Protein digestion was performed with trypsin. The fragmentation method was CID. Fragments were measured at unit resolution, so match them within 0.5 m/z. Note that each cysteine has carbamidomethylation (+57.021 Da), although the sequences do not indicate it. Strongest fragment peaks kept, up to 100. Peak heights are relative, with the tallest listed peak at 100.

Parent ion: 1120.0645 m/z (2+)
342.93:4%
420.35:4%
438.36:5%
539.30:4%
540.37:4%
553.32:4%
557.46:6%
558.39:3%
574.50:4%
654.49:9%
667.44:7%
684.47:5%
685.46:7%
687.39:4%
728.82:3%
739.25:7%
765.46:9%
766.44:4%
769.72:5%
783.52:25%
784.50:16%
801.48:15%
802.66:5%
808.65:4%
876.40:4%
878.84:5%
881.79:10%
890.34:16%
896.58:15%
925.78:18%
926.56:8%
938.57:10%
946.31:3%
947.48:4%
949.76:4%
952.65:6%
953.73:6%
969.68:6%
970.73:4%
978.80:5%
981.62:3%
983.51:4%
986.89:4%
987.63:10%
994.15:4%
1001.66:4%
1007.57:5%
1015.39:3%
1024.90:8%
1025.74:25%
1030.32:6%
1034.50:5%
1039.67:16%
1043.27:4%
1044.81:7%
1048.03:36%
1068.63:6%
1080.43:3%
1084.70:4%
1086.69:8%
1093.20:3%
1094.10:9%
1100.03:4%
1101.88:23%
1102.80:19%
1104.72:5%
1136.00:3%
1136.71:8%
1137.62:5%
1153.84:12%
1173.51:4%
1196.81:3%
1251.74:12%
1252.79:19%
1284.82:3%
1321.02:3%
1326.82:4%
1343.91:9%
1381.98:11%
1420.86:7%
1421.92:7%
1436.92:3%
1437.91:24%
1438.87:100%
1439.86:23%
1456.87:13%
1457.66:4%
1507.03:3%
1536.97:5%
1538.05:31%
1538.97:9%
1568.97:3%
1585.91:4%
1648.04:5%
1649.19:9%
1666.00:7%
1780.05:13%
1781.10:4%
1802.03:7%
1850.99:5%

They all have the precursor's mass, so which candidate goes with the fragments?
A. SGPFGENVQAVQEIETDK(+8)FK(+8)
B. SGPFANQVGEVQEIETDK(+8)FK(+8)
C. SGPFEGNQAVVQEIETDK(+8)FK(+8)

Option: B; peptide: SGPFANQVGEVQEIETDK(+8)FK(+8).

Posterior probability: 99%
Marked peaks: 420.35 = y3-H2O+ | 438.36 = y3+ | 553.32 = y4+ | 557.46 = b6-NH3+ | 574.50 = b6+ | 654.49 = y5+ | 684.47 = b7-H2O+ | 685.46 = b7-NH3+ | 765.46 = y6-H2O+ | 769.72 = y13++ | 783.52 = y6+ or b8-H2O+ | 801.48 = b8+ | 802.66 = b8+ isotope | 881.79 = y15-H2O++ | 896.58 = y7+ | 987.63 = b10+ | 1025.74 = y8+ | 1048.03 = y18++ | 1068.63 = b11-H2O+ | 1086.69 = b11+ | 1136.71 = y9-NH3+ | 1137.62 = y9-NH3+ isotope | 1153.84 = y9+ | 1196.81 = b12-H2O+ | 1252.79 = y10+ | 1326.82 = b13-NH3+ | 1343.91 = b13+ | 1381.98 = y11+ | 1420.86 = y12-H2O+ | 1438.87 = y12+ | 1456.87 = b14+ | 1538.05 = y13+ | 1538.97 = y13+ isotope | 1585.91 = b15+ | 1648.04 = y14-H2O+ | 1666.00 = y14+ | 1780.05 = y15+ | 1781.10 = y15+ isotope | 1802.03 = b17+ | 1850.99 = y16+